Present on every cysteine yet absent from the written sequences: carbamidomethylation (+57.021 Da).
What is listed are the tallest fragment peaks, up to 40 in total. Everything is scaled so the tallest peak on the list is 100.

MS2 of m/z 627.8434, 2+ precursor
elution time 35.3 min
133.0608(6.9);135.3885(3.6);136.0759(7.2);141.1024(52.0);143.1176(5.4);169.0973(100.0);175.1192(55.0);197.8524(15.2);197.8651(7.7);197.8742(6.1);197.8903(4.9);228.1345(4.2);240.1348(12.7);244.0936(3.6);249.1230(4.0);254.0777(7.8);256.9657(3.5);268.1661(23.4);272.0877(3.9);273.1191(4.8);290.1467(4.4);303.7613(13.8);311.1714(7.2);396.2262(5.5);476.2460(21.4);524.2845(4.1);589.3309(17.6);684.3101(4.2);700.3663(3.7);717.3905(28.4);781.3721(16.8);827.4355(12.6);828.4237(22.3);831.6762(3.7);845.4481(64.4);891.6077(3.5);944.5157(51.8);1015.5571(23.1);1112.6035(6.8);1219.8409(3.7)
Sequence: AAPAVQQLSVDR
Posterior probability: 0.99
Other contenders: none in contention
Mods: none
Error: -0.4 ppm
Explained intensity: 81%
Bond coverage: 9 of 11
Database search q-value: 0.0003
Residues whose order the peaks leave open: S9-V10
Peak assignments: 175.12 -> y1; 290.15 -> y2; 476.25 -> y4; 589.33 -> y5; 717.39 -> y6; 845.45 -> y7; 944.52 -> y8; 1015.56 -> y9; 1112.60 -> y10; 240.13 -> b3; 311.17 -> b4; 273.12 -> y2-NH3; 700.37 -> y6-NH3; 827.44 -> y7-H2O; 828.42 -> y7-NH3; 141.10 -> internal-AP-CO; 169.10 -> internal-AP; 228.13 -> internal-VQ; 268.17 -> internal-PAV; 396.23 -> internal-PAVQ; 524.28 -> internal-PAVQQ

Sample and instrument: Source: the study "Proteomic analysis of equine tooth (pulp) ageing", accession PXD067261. The biological material was derived from Equus caballus. Recorded for this sample: material: dental pulp of cheek tooth; extract: guanidine hydrochloride extract. The peptides result from digestion with trypsin. Instrument: Q Exactive HF.